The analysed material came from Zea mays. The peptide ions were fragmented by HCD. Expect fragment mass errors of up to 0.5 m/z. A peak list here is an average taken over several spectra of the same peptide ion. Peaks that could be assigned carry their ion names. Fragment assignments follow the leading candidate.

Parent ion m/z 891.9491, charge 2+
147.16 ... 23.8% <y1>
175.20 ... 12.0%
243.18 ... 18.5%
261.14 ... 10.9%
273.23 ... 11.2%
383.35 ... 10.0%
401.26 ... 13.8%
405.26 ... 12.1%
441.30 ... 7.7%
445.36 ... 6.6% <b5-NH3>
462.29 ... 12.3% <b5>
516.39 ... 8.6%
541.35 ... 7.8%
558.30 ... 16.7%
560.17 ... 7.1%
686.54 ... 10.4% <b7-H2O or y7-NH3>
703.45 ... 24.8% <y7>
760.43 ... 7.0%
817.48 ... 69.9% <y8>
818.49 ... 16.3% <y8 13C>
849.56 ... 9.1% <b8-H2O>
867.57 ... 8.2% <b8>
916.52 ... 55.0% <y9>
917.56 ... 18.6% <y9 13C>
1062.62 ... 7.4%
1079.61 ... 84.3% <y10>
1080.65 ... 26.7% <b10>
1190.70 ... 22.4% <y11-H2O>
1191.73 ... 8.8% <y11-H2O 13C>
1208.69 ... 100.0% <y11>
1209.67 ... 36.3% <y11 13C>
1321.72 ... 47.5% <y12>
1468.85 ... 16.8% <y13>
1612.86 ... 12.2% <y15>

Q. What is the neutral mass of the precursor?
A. 1781.884 Da; that is (m/z − 1.00728) times 2.

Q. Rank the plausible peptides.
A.
#1 AVGSFIEYVNDGGDIVK	0.99

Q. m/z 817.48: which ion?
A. The peak at m/z 817.48 belongs to y8, i.e. the last 8 residues (NDGGDIVK), charge 1+.

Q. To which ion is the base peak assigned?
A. It is y11 at m/z 1208.69: the last 11 residues (EYVNDGGDIVK), charge 1+.